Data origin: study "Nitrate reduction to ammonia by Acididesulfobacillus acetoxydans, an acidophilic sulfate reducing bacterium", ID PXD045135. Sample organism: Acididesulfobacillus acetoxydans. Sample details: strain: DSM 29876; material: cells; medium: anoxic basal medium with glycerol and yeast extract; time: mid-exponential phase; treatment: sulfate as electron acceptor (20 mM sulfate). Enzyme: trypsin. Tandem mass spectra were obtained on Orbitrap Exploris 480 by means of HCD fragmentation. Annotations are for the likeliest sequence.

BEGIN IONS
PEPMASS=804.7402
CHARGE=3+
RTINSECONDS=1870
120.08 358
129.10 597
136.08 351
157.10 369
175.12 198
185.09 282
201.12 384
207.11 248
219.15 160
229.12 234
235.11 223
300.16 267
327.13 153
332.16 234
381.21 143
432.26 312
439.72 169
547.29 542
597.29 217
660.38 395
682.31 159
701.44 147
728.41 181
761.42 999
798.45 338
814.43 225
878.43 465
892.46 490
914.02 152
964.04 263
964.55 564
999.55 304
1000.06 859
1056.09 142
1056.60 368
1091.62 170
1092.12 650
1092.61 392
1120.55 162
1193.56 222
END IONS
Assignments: 175.12 y1 | 682.31 y6 | 878.43 y8 | 439.72 y8^2 | 1120.55 y10 | 1193.56 b11 | 597.29 b11^2 | 814.43 y8-CH4SO | 136.08 Y immonium
Likeliest peptide: GYRPLYAGDEAVLEPVM(+15.99)AAMSR, probability 35%; else GYRPLYAGDEAVLEPVMAAM(+15.99)SR, probability 25%
The site of the modification is ambiguous.
Measured neutral mass: 2411.199 Da